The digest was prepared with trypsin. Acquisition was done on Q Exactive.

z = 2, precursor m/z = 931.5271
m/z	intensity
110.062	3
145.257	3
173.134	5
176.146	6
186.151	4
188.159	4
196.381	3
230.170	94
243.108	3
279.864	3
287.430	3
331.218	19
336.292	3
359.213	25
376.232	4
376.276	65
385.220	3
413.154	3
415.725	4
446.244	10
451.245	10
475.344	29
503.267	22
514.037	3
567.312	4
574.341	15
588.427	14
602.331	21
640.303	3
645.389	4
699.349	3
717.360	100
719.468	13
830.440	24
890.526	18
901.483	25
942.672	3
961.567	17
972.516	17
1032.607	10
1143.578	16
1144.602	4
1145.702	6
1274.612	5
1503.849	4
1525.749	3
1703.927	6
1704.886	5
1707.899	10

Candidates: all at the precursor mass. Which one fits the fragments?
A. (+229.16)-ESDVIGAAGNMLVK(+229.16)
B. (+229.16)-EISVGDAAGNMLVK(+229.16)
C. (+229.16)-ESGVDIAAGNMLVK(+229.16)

Answer: C

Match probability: 99%
Ion assignments: 717.360: b5, 230.170: intact tag, 376.276: y1, 475.344: y2, 901.483: b7, 359.213: b1, 830.440: b6, 503.267: b3, 602.331: b4, 331.218: a1, 890.526: y6, 961.567: y7, 972.516: b8, 1143.578: b10, 574.341: a4, 588.427: y3, 719.468: y4, 446.244: b2, 1032.607: y8, 1145.702: y9, 1274.612: b11, 1503.849: y13, 699.349: b5-H2O, 243.108: internal AGN